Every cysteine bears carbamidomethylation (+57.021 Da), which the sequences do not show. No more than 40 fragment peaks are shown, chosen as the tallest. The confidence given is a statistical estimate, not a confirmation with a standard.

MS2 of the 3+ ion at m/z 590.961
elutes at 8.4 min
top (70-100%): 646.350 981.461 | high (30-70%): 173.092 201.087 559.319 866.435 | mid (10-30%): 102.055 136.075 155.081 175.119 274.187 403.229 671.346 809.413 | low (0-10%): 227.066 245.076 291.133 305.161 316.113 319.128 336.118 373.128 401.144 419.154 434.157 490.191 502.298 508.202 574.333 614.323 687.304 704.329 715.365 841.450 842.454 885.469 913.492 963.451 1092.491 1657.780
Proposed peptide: LCRPCQAAVEYYIK
ID confidence: 90%
Alternatives: none found
Elemental formula: C78H123N21O22S2; Calculated monoisotopic mass: 1769.8593 Da; Share of listed intensity explained: 9%; Bond coverage: 4 of 13; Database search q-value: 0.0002; Precursor neutral mass: 1769.861 Da
Peaks accounted for: 102.06 = Imm-E, 136.08 = Imm-Y, 687.30 = b5+, 715.37 = y5+, 885.47 = y7+, 1657.78 = y13+

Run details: Protease used: trypsin. The spectra were recorded on Orbitrap Fusion Lumos.